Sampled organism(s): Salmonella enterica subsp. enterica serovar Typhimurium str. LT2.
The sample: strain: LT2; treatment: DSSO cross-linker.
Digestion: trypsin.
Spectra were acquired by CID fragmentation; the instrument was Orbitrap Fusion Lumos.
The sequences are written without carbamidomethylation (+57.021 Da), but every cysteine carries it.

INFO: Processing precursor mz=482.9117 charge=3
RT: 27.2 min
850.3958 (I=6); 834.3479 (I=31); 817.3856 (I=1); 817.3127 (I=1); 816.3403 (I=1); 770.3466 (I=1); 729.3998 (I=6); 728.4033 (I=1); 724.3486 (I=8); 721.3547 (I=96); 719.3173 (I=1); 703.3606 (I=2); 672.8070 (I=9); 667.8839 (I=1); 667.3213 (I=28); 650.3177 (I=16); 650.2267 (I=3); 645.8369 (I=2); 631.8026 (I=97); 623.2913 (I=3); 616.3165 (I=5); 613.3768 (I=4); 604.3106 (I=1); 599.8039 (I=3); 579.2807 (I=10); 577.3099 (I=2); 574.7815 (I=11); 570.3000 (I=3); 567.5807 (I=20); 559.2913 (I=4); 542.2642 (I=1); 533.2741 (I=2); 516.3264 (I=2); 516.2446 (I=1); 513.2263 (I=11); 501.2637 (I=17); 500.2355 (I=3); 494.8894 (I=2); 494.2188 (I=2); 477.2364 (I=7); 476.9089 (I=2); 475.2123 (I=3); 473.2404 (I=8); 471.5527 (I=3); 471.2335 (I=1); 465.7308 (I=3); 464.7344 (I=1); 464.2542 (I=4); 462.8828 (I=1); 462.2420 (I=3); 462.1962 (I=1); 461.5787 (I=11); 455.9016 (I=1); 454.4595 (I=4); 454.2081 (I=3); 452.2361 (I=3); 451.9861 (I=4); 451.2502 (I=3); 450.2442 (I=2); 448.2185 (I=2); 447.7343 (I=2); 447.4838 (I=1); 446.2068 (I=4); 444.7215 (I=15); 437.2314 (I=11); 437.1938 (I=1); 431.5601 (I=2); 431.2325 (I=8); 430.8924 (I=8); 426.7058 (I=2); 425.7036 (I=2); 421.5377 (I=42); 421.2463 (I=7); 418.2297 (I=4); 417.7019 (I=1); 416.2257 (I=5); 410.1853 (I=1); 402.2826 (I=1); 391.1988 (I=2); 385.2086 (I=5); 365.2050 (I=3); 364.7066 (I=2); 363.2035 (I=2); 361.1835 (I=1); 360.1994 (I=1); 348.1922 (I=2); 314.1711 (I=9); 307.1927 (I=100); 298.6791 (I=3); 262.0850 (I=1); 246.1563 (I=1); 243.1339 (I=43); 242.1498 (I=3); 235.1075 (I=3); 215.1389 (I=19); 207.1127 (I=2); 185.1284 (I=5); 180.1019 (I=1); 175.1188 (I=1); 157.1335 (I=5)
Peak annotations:
175.1188	y1
402.2826	y3
516.3264	y4
613.3768	y5
307.1927	y5^2
728.4033	y6
364.7066	y6^2
444.7215	y7^2
501.2637	y8^2
574.7815	y9^2
631.8026	y10^2
421.5377	y10^3
667.3213	y11^2
185.1284	b2
446.2068	b4
559.2913	b5
719.3173	b6
834.3479	b7
298.6791	y5-NH3^2
599.8039	y10-CH4SO^2
623.2913	y10-NH3^2
542.2642	b5-NH3
770.3466	b7-CH4SO
816.3403	b7-H2O
157.1335	a2
461.5787	precursor-CH4SO^3
476.9089	precursor-H2O^3
477.2364	precursor-NH3^3
262.0850	internal-NM(ox)
Candidate sequences:
* LANM(ox)LCDPNVKR: 99%
Elemental formula: C59H103N19O19S2 | Calculated mass: 1445.7119 Da | Explained intensity: 49% | Order not fixed by the main ion series: V10-K11